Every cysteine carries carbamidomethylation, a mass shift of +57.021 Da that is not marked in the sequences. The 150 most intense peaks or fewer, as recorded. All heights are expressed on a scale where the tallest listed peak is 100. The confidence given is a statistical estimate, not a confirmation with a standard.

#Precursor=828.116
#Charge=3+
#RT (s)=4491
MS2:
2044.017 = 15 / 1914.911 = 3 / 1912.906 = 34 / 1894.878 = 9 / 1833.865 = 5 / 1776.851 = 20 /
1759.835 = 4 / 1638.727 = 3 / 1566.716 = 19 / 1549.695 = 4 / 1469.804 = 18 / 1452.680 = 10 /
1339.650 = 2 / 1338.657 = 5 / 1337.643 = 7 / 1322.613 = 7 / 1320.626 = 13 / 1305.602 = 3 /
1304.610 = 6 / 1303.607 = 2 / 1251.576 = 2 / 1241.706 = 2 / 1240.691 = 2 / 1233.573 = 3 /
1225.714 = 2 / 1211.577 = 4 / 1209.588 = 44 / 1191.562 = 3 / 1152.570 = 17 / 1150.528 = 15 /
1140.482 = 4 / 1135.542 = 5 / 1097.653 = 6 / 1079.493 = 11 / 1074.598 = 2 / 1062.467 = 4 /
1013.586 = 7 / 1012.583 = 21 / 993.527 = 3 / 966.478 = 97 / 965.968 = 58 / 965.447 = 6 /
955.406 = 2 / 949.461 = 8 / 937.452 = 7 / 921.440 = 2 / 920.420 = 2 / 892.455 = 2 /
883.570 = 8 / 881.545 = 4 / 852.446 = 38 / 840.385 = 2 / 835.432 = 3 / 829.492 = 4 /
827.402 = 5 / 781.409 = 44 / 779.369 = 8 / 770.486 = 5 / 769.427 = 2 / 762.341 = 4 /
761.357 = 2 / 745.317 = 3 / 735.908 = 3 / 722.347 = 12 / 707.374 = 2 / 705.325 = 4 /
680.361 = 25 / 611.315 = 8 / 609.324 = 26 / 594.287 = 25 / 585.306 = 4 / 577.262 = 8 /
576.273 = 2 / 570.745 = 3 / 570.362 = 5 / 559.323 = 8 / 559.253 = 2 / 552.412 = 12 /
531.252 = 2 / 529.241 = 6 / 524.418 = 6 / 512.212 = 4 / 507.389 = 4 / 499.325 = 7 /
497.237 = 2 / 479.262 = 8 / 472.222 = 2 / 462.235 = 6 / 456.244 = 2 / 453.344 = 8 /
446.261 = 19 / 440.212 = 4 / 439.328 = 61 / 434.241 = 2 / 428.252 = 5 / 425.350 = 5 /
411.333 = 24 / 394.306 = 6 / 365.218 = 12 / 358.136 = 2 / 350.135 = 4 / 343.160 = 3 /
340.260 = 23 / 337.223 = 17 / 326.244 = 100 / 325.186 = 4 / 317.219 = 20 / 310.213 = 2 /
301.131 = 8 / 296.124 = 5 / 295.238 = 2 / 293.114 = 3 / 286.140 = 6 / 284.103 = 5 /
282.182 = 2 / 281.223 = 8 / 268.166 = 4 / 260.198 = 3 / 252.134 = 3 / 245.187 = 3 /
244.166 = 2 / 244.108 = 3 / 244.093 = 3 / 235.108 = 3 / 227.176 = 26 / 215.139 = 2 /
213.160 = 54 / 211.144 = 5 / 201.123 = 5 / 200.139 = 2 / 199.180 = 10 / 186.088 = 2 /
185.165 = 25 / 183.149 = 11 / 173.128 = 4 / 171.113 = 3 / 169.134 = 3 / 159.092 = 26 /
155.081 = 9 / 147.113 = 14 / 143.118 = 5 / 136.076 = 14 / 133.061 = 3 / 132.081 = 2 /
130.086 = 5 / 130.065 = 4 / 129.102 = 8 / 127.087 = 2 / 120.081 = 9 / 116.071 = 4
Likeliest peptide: IVLLLPGPINDQGWNATAYEGLK
Confidence: 99%
Not ruled out: none close
Chemical formula: C115H180N28O33
Theoretical neutral mass: 2481.3268 Da
Intensity explained: 71%
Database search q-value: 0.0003
Residues the ladder does not order: I1-V2, P8-I9, W14-N15
Assignments: 326.244 (b3+) | 966.478 (y18++ M+1) | 439.328 (b4+) | 965.968 (y18++) | 213.160 (b2+) | 781.409 (y7+) | 1209.588 (y11+) | 852.446 (y8+) | 1912.906 (y18-H2O+) | 227.176 (int(LL)) | 159.092 (Imm-W) | 609.324 (y5+) | 594.287 (int(PGPIND)) | 185.165 (a2+) | 680.361 (y6+) | 411.333 (a4+) | 340.260 (int(LLL)) | 1776.851 (y16+) | 317.219 (y3+) | 1566.716 (y14+) | 446.261 (y4+) | 1152.570 (y10+) | 2044.017 (y19+) | 147.113 (y1+) | 136.076 (Imm-Y) | 1320.626 (y12-NH3+) | 365.218 (int(LPGP)) | 552.412 (b5+) | 183.149 (int(LP-CO)) | 199.180 (int(LL-CO)) | 1452.680 (y13+) | 155.081 (int(PG)) | 129.102 (y1-H2O+) | 479.262 (int(PGPIN)) | 949.461 (y9-NH3+) | 1337.643 (y12+) | 524.418 (a5+) | 1833.865 (y17+) | 130.086 (y1-NH3+) | 428.252 (y4-H2O+) | 1135.542 (y10-NH3+) | 1338.657 (y12+ M+1) | 143.118 (int(GL-CO)) | 211.144 (int(LP)) | 350.135 (int(YEG)) | 1759.835 (y16-NH3+) | 1549.695 (y14-NH3+) | 440.212 (int(PIND)) | 268.166 (int(LPG)) | 325.186 (int(PIN)) | 293.114 (int(YE)) | 171.113 (int(GL)) | 244.093 (int(DQ)) | 260.198 (y2+) | 244.108 (int(GW)) | 343.160 (int(IND)) | 252.134 (int(PGP)) | 235.108 (int(AY)) | 1339.650 (y12+ M+2) | 127.087 (int(PG-CO)) | 186.088 (int(QG)) | 358.136 (int(NDQ))
Likely interfering peptide: WNIDIPVSGLPFAPK/2 at m/z 827.45, with 244.166 (y2+) | 301.131 (b2+) | 529.241 (b4+) | 559.323 (y5+) | 1012.583 (y10+) | 1240.691 (y12+)

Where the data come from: Protease for the digest: trypsin. Data acquired on Orbitrap Exploris 480.